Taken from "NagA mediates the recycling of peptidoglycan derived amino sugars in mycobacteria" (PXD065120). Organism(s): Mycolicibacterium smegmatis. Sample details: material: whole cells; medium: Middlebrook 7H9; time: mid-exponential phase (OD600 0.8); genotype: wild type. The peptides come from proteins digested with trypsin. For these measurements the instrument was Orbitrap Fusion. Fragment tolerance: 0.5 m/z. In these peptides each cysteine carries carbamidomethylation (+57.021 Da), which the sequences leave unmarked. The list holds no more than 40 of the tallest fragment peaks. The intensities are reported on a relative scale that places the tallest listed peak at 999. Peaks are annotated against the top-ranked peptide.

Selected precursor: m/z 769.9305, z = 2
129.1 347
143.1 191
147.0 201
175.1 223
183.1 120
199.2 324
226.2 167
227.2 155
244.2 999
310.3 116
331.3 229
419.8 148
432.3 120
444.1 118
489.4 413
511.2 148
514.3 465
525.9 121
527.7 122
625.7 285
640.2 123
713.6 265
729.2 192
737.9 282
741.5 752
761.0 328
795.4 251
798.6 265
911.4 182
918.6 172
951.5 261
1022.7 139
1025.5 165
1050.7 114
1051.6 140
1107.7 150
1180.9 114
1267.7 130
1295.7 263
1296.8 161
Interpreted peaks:
147.0  y(1) +K
244.2  y(2) +P
331.3  y(3) +S
432.3  y(4) +T
489.4  y(5) +G
798.6  y(8) +PIV
1025.5  y(11) +AGV
514.3  b(4)
741.5  b(7) +AGV
419.8  b(8)++ +P
951.5  b(9) +I
1050.7  b(10) +V
525.9  b(10)++
1107.7  b(11) +G
1295.7  b(13) +TS
226.2  y(2)-H2O
129.1  a(1)
1267.7  a(13)
761.0  precursor-H2O++
1296.8  b(13) isotope
Peptide: RLEDAGVPIVGTSPK
Confidence: confident, 99%
Lower-ranked matches: none
Modified residues: none; Elemental formula: C67H115N19O22; Monoisotopic mass: 1537.8464 Da; Precursor mass error: +0.0 ppm; Intensity explained: 61%; Bond coverage: 9 of 14; Source protein: Carbamoyl phosphate synthase large chain (carB, A0QWS5); Protein positions: 667-681; Species: Mycolicibacterium smegmatis; Neutral mass: 1537.846 Da; Order not fixed by the main ion series: R1-D4, A5-V7